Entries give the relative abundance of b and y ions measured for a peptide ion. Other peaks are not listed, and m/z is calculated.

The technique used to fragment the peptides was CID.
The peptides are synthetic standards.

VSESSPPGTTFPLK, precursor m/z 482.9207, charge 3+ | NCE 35
147.113; 72 (y1) / 179.128; 17 (y3++) / 187.108; 610 (b2) / 260.197; 76 (y2) / 303.186; 66 (y5++) / 316.150; 279 (b3) / 353.710; 246 (y6++) / 357.250; 247 (y3) /
382.221; 121 (y7++) / 403.182; 343 (b4) / 430.747; 547 (y8++) / 490.214; 394 (b5) / 504.318; 322 (y4) / 522.790; 39 (y10++) / 566.306; 132 (y11++) / 587.267; 310 (b6) /
605.366; 223 (y5) / 630.827; 134 (y12++) / 674.343; 121 (y13++) / 684.320; 82 (b7) / 706.413; 106 (y6) / 741.341; 24 (b8) / 763.435; 206 (y7) / 842.389; 1000 (b9) /
860.488; 199 (y8) / 943.437; 29 (b10) / 1090.505; 5 (b11)

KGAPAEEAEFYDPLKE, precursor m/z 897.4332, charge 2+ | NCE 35
257.161; 4 (b3) / 276.155; 62 (y2) / 354.214; 3 (b4) / 389.239; 10 (y3) / 425.251; 14 (b5) / 442.211; 2 (b9++) / 486.292; 420 (y4) / 515.746; 4 (b10++) /
554.293; 33 (b6) / 556.269; 4 (y9++) / 597.277; 6 (b11++) / 601.319; 41 (y5) / 654.791; 14 (b12++) / 683.336; 46 (b7) / 685.312; 2 (y11++) / 703.317; 25 (b13++) /
754.373; 33 (b8) / 759.859; 14 (b14++) / 764.383; 50 (y6) / 769.357; 69 (y13++) / 804.875; 17 (y14++) / 823.907; 47 (b15++) / 833.386; 72 (y15++) / 883.416; 85 (b9) /
911.451; 69 (y7) / 1030.484; 87 (b10) / 1040.494; 31 (y8) / 1111.531; 53 (y9) / 1193.547; 139 (b11) / 1240.573; 52 (y10) / 1308.574; 1000 (b12) / 1369.616; 23 (y11) /
1405.627; 8 (b13) / 1440.653; 15 (y12) / 1518.711; 226 (b14) / 1537.706; 110 (y13) / 1608.743; 10 (y14) / 1646.806; 2 (b15) / 1665.764; 53 (y15)

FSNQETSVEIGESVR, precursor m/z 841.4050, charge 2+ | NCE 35
235.108; 2 (b2) / 274.187; 19 (y2) / 349.151; 15 (b3) / 361.219; 167 (y3) / 395.209; 4 (y7++) / 477.209; 58 (b4) / 488.259; 7 (y9++) / 490.262; 116 (y4) /
547.283; 1000 (y5) / 603.304; 4 (y11++) / 606.252; 163 (b5) / 660.367; 467 (y6) / 667.333; 19 (y12++) / 707.299; 95 (b6) / 724.355; 119 (y13++) / 767.871; 29 (y14++) /
789.410; 937 (y7) / 794.332; 48 (b7) / 888.479; 244 (y8) / 893.400; 122 (b8) / 975.511; 467 (y9) / 1022.443; 125 (b9) / 1076.558; 586 (y10) / 1135.527; 264 (b10) /
1192.548; 41 (b11) / 1205.601; 267 (y11) / 1321.591; 86 (b12) / 1333.659; 76 (y12) / 1408.623; 20 (b13) / 1447.702; 9 (y13) / 1507.691; 19 (b14) / 1534.734; 5 (y14)

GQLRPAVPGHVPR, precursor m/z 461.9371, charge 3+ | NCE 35
175.119; 15 (y1) / 186.087; 31 (b2) / 186.124; 31 (y3++) / 228.140; 2 (b4++) / 254.653; 246 (y4++) / 272.172; 90 (y2) / 283.164; 47 (y5++) / 299.171; 5 (b3) /
312.185; 25 (b6++) / 331.690; 1000 (y6++) / 361.719; 255 (b7++) / 371.240; 129 (y3) / 381.224; 16 (y7++) / 410.245; 59 (b8++) / 438.756; 43 (b9++) / 455.272; 87 (b4) /
507.286; 88 (b10++) / 508.299; 77 (y4) / 543.320; 44 (y10++) / 552.325; 14 (b5) / 556.820; 56 (b11++) / 565.320; 130 (y5) / 599.862; 295 (y11++) / 623.362; 92 (b6) /
662.373; 318 (y6) / 722.431; 689 (b7) / 761.442; 1 (y7) / 819.484; 1 (b8) / 832.479; 1 (y8) / 876.505; 34 (b9) / 929.532; 1 (y9)

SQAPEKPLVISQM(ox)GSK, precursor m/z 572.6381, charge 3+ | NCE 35
216.098; 136 (b2) / 234.145; 3 (y2) / 283.634; 2 (y5++) / 287.135; 132 (b3) / 291.166; 9 (y3) / 321.166; 1 (b6++) / 327.150; 25 (y6++) / 369.693; 2 (b7++) /
383.692; 1 (y7++) / 384.188; 107 (b4) / 426.235; 25 (b8++) / 433.226; 21 (y8++) / 438.202; 34 (y4) / 475.769; 60 (b9++) / 513.230; 13 (b5) / 532.311; 1 (b10++) /
538.294; 16 (y10++) / 566.260; 4 (y5) / 575.827; 3 (b11++) / 602.342; 6 (y11++) / 639.856; 8 (b12++) / 641.325; 10 (b6) / 653.292; 181 (y6) / 666.863; 6 (y12++) /
713.374; 11 (b13++) / 715.390; 444 (y13++) / 738.378; 1 (b7) / 741.885; 43 (b14++) / 750.908; 1000 (y14++) / 766.376; 115 (y7) / 785.401; 186 (b15++) / 851.462; 19 (b8) /
865.445; 21 (y8) / 950.531; 73 (b9) / 978.529; 1 (y9) / 1063.615; 9 (b10) / 1075.582; 6 (y10) / 1150.647; 1 (b11) / 1203.677; 1 (y11) / 1278.705; 1 (b12) /
1425.741; 1 (b13)

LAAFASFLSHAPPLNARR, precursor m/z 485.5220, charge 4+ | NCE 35
166.114; 1 (y2++) / 175.119; 2 (y1) / 185.128; 54 (b2) / 210.466; 1 (y5+++) / 256.166; 14 (b3) / 275.168; 1 (y7+++) / 315.196; 1 (y5++) / 331.220; 1 (y2) /
344.533; 6 (y9+++) / 373.544; 4 (y10+++) / 402.257; 1 (y3) / 403.234; 10 (b4) / 411.239; 5 (y11+++) / 412.248; 12 (y7++) / 447.767; 10 (y8++) / 474.271; 7 (b5) /
489.272; 4 (y13+++) / 512.951; 151 (y14+++) / 516.297; 9 (y9++) / 516.300; 9 (y4) / 523.277; 1 (b10++) / 558.795; 3 (b11++) / 559.812; 17 (y10++) / 561.303; 3 (b6) /
561.974; 184 (y15+++) / 585.653; 1000 (y16+++) / 607.322; 1 (b12++) / 609.332; 168 (y17+++) / 616.355; 11 (y11++) / 629.384; 1 (y5) / 655.848; 2 (b13++) / 689.889; 5 (y12++) /
708.372; 1 (b7) / 712.390; 1 (b14++) / 726.437; 1 (y6) / 733.405; 8 (y13++) / 768.923; 14 (y14++) / 769.412; 14 (b15++) / 804.930; 1 (b16++) / 821.456; 1 (b8) /
823.490; 1 (y7) / 842.458; 1 (y15++) / 908.488; 1 (b9) / 913.495; 1 (y17++) / 1045.547; 1 (b10) / 1423.773; 1 (b14)

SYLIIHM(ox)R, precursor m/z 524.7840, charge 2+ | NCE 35
175.119; 26 (y1) / 251.103; 407 (b2) / 286.652; 44 (y4++) / 322.154; 171 (y2) / 343.194; 131 (y5++) / 364.187; 708 (b3) / 364.211; 708 (b6++) / 399.736; 715 (y6++) /
459.213; 669 (y3) / 477.271; 339 (b4) / 481.268; 55 (y7++) / 572.297; 1000 (y4) / 590.355; 106 (b5) / 685.381; 687 (y5) / 727.414; 151 (b6) / 798.465; 288 (y6) /
874.449; 44 (b7) / 961.529; 2 (y7)

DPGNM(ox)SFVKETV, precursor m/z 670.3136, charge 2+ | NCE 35
213.087; 22 (b2) / 219.134; 29 (y2) / 270.108; 225 (b3) / 348.177; 14 (y3) / 384.151; 31 (b4) / 405.224; 14 (y7++) / 476.271; 177 (y4) / 478.742; 12 (y8++) /
531.187; 62 (b5) / 561.250; 134 (b10++) / 564.274; 55 (y10++) / 575.340; 77 (y5) / 611.774; 627 (b11++) / 612.800; 1000 (y11++) / 618.219; 39 (b6) / 722.408; 32 (y6) /
765.287; 61 (b7) / 809.440; 66 (y7) / 864.356; 309 (b8) / 956.476; 37 (y8) / 992.451; 66 (b9) / 1070.519; 21 (y9) / 1121.493; 74 (b10) / 1127.540; 24 (y10) /
1222.541; 11 (b11)

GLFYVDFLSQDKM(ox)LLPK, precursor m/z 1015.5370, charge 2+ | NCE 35
318.181; 30 (b3) / 357.250; 73 (y3) / 470.334; 41 (y4) / 481.245; 53 (b4) / 538.294; 4 (y9++) / 580.313; 65 (b5) / 617.369; 82 (y5) / 668.371; 60 (y11++) /
695.340; 75 (b6) / 707.356; 26 (b12++) / 725.884; 34 (y12++) / 745.464; 274 (y6) / 775.418; 84 (y13++) / 780.874; 95 (b13++) / 837.416; 74 (b14++) / 842.408; 127 (b7) /
856.950; 120 (y14++) / 860.491; 109 (y7) / 893.958; 17 (b15++) / 930.484; 167 (y15++) / 942.484; 17 (b16++) / 955.492; 202 (b8) / 987.026; 21 (y16++) / 988.550; 118 (y8) /
1042.524; 63 (b9) / 1075.582; 469 (y9) / 1170.583; 49 (b10) / 1188.666; 222 (y10) / 1285.610; 155 (b11) / 1335.734; 297 (y11) / 1413.705; 64 (b12) / 1450.761; 264 (y12) /
1549.829; 83 (y13) / 1560.740; 50 (b13) / 1673.824; 126 (b14) / 1712.893; 22 (y14) / 1786.908; 1000 (b15) / 1859.961; 2 (y15) / 1883.961; 2 (b16)

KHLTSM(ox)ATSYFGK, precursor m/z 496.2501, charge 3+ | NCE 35
147.113; 10 (y1) / 190.126; 4 (b3++) / 204.134; 60 (y2) / 240.650; 5 (b4++) / 257.637; 21 (y4++) / 266.161; 86 (b2) / 284.166; 25 (b5++) / 301.153; 37 (y5++) /
351.203; 250 (y3) / 351.676; 250 (y6++) / 357.684; 198 (b6++) / 379.245; 409 (b3) / 387.195; 16 (y7++) / 393.202; 494 (b7++) / 443.726; 449 (b8++) / 460.713; 277 (y8++) /
480.293; 138 (b4) / 487.242; 481 (b9++) / 504.229; 55 (y9++) / 514.266; 299 (y4) / 554.753; 249 (y10++) / 567.325; 93 (b5) / 568.774; 100 (b10++) / 601.298; 1000 (y5) /
611.295; 138 (y11++) / 642.308; 175 (b11++) / 670.819; 933 (b12++) / 679.824; 184 (y12++) / 702.346; 744 (y6) / 714.360; 84 (b6) / 773.383; 531 (y7) / 785.397; 118 (b7) /
886.445; 19 (b8) / 920.418; 45 (y8) / 973.477; 20 (b9) / 1007.450; 21 (y9) / 1108.498; 11 (y10) / 1136.541; 8 (b10)

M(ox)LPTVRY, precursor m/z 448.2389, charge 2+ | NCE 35
182.081; 5 (y1) / 261.127; 317 (b2) / 318.179; 62 (y5++) / 338.182; 25 (y2) / 357.702; 45 (b6++) / 358.180; 45 (b3) / 437.251; 9 (y3) / 459.227; 6 (b4) /
538.298; 11 (y4) / 558.296; 11 (b5) / 635.351; 1000 (y5) / 714.397; 12 (b6) / 748.435; 9 (y6)